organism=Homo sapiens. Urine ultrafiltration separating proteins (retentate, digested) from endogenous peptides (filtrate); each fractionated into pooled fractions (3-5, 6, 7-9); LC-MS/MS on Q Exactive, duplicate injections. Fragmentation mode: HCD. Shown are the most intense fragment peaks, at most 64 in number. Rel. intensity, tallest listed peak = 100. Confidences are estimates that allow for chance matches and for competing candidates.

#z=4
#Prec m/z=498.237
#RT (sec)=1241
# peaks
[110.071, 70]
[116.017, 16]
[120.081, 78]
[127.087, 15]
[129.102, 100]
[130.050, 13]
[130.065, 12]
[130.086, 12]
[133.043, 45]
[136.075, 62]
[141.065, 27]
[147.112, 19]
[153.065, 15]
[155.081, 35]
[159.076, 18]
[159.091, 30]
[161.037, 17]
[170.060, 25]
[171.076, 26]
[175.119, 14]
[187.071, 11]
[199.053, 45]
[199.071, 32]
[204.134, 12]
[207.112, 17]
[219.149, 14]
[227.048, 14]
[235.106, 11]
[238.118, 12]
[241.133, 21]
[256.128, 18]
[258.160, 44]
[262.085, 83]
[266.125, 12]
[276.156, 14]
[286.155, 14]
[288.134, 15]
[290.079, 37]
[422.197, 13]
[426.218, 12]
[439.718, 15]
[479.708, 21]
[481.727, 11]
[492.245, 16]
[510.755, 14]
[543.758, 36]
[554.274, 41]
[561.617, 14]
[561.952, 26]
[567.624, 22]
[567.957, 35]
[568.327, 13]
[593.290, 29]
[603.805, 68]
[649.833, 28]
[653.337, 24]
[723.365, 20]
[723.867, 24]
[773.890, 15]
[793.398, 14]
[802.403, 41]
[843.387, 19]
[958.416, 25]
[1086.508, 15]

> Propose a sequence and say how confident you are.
{"C(+57.02)EPGTFLVKDC(+57.02)DQHRK": "99%"}

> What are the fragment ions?
110.071 (imm(H)), 120.081 (imm(F)), 129.102 (y1-H2O), 130.086 (y1-NH3), 133.043 (a1), 147.112 (y1), 238.118 (internal PGT-H2O), 256.128 (internal PGT), 262.085 (a2), 276.156 (y4-NH3²⁺), 290.079 (b2), 422.197 (y6²⁺), 479.708 (y7²⁺), 543.758 (y8²⁺), 567.624 (y14³⁺), 567.957 (y14³⁺ M+1), 568.327 (y4), 593.290 (y9²⁺), 649.833 (y10²⁺), 723.365 (y11²⁺), 723.867 (y11²⁺ M+1), 773.890 (y12²⁺), 793.398 (y13-H2O²⁺), 802.403 (y13²⁺), 843.387 (y6), 958.416 (y7), 1086.508 (y8)

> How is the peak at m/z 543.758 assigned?
mz=543.758; ion=y8²⁺; description=the last 8 residues (KDCDQHRK), charge 2+

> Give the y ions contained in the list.
y1, y4, y6, y7, y8, y9, y10, y11, y12, y13 and y14.

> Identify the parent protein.
CD27 antigen (CD27, P26842), residues 43 to 58.